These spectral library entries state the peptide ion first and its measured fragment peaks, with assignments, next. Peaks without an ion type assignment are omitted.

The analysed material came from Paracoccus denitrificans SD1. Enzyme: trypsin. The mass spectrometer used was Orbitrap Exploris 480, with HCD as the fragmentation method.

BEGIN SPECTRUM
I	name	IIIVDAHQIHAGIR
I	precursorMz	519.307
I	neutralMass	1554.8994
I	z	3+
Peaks
110.072 [198] <imm H>
175.119 [129] <y1>
185.165 [217] <int(IV-CO)>
199.180 [1000] <a2>
209.103 [86] <int(AH)>
213.160 [75] <int(IV)>
227.175 [479] <b2>
266.125 [44] <int(HQ)>
324.129 [50] <int(DAH)>
328.187 [86] <int(IVD)>
345.224 [84] <y3>
416.262 [143] <y4>
452.189 [49] <int(DAHQ)>
466.265 [289] <y8^2>
501.783 [344] <y9^2>
550.785 [45] <y10-NH3^2>
553.319 [312] <y5>
559.296 [454] <y10^2>
600.320 [46] <y11-NH3^2>
608.831 [530] <y11^2>
656.865 [54] <y12-NH3^2>
665.372 [739] <y12^2>
666.399 [361] <y6>
721.914 [121] <y13^2>
794.463 [398] <y7>
931.521 [159] <y8>
1002.560 [45] <y9>
1117.585 [145] <y10>
END SPECTRUM
Certainty: 99%

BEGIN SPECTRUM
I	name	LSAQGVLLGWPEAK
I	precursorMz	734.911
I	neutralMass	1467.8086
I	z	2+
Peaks
129.102 [92] <y1-H2O>
147.113 [75] <y1>
159.092 [72] <imm W>
173.128 [121] <a2>
183.113 [188] <b2-H2O>
200.104 [150] <int(AQ)>
201.123 [271] <b2>
218.150 [204] <y2>
227.102 [58] <int(PE)>
254.150 [202] <b3-H2O>
270.181 [58] <int(GVL)>
285.155 [76] <int(QGV)>
287.135 [111] <int(SAQ)>
298.140 [92] <int(PEA)>
400.219 [62] <b4>
444.245 [1000] <y4>
457.239 [72] <b5>
538.297 [86] <b6-H2O>
556.309 [86] <b6>
630.327 [96] <y5>
651.379 [61] <b7-H2O>
687.345 [507] <y6>
800.430 [351] <y7>
913.515 [521] <y8>
1012.583 [106] <y9>
1069.605 [500] <y10>
END SPECTRUM
Certainty: 99%

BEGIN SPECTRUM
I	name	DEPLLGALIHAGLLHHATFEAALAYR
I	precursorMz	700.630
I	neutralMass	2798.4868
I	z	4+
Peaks
211.144 [475] <int(PL)>
217.082 [703] <a2>
242.150 [93] <int(LGA)>
245.077 [377] <b2>
324.228 [117] <int(PLL)>
342.131 [85] <b3>
355.235 [112] <int(LLGA)>
593.344 [115] <y5>
625.320 [171] <b6>
626.666 [96] <y17^3>
639.610 [467] <y24^4>
639.857 [433] <y24^4 13C>
664.370 [214] <y6>
693.845 [87] <y12^2>
744.742 [250] <y21^3>
745.075 [388] <y21^3 13C>
782.434 [1000] <y22^3>
793.409 [79] <y7>
835.441 [303] <y15^2>
852.477 [264] <y24^3>
870.963 [289] <y16^2>
871.466 [355] <y16^2 13C>
939.493 [474] <y17^2>
996.035 [109] <y18^2>
1041.530 [354] <y9>
1052.557 [98] <y19^2>
1112.579 [294] <y10>
1116.603 [177] <y21^2>
1249.630 [95] <y11>
END SPECTRUM
Certainty: 99%

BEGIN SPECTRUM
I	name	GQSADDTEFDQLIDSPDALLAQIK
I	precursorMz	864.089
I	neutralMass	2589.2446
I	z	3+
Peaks
186.087 [220] <b2>
200.103 [162] <int(AQ)>
229.118 [161] <int(ID)>
244.093 [169] <int(DQ)>
459.292 [330] <y4>
484.792 [325] <y9^2>
572.376 [293] <y5>
685.458 [165] <y6>
756.500 [213] <y7>
804.301 [161] <b8>
871.525 [159] <y8>
968.578 [768] <y9>
1055.611 [359] <y10>
1170.637 [1000] <y11>
1176.444 [144] <b11-H2O>
1194.445 [262] <b11>
1283.722 [340] <y12>
1307.541 [160] <b12>
END SPECTRUM
Certainty: 99%